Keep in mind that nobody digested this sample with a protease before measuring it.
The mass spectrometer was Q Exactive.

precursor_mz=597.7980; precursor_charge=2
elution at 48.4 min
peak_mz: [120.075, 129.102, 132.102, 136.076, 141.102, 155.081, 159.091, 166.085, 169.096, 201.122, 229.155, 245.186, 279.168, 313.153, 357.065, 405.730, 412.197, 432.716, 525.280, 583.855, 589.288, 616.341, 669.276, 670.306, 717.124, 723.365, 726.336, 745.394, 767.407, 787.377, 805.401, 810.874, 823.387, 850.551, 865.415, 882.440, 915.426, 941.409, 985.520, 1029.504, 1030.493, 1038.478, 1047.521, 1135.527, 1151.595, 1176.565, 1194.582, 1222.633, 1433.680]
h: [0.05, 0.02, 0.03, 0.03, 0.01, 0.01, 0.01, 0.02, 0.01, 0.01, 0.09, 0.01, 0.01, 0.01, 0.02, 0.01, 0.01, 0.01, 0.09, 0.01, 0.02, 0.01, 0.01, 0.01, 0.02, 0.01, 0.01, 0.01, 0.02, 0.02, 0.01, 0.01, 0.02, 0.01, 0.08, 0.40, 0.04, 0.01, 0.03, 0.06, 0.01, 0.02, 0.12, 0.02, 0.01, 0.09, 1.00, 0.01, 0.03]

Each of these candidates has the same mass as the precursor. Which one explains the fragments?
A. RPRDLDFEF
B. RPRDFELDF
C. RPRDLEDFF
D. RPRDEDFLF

The answer is RPRDLEDFF, option C. Matched b and y ions per candidate: 5 for A, 5 for B, 8 for C and 6 for D.

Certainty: 0.98
Assigned peaks: 166.085 -> y1, 313.153 -> y2, 432.716 -> b7-18(2+), 525.280 -> b4, 589.288 -> parent-17(2+), 670.306 -> y5, 726.336 -> internal PRDLED, 767.407 -> b6, 865.415 -> b7-17, 882.440 -> b7, 1029.504 -> b8, 1038.478 -> y8, 1194.582 -> parent